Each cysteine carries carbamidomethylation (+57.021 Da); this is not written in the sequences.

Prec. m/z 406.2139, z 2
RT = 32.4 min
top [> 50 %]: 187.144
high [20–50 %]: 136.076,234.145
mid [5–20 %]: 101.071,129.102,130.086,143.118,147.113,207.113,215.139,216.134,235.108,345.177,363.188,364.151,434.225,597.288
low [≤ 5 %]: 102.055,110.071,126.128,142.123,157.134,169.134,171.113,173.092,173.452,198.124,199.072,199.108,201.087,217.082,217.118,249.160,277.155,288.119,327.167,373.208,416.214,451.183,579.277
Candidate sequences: {"TLYAESK": 0.99}
Molecular formula: C36H58N8O13 | Monoisotopic mass: 810.4123 Da | Mass error: +1.1 ppm | Share of listed intensity explained: 89% | Backbone bonds with an ion: 5 of 6 | Protein match: Glycine--tRNA ligase beta subunit (glyS, Q8RH44) | Position in protein: 610-616 | Stretches of unproven order: T1-L2
Interpreted peaks: y_1+ 147.113, y_2+ 234.145, y_3+ 363.188, y_4+ 434.225, y_5+ 597.288, b_2+ 215.139, y_1-H2O+ 129.102, y_1-NH3+ 130.086, y_2-H2O+ 216.134, y_2-NH3+ 217.118, y_3-H2O+ 345.177, y_4-H2O+ 416.214, y_5-H2O+ 579.277, a_2+ 187.144, int(AE-CO) 173.092, int(ES-H2O) 199.072, int(AE) 201.087, int(YA-CO) 207.113, int(ES) 217.082, int(YA) 235.108, int(LY-CO) 249.160, int(LY) 277.155, int(AES) 288.119, int(YAE) 364.151, int(YAES) 451.183, immonium E 102.055, immonium Y 136.076

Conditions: Organism: Fusobacterium nucleatum subsp. nucleatum ATCC 23726. Digest: trypsin. Peptides were fragmented with HCD and the spectra were recorded on Orbitrap Fusion.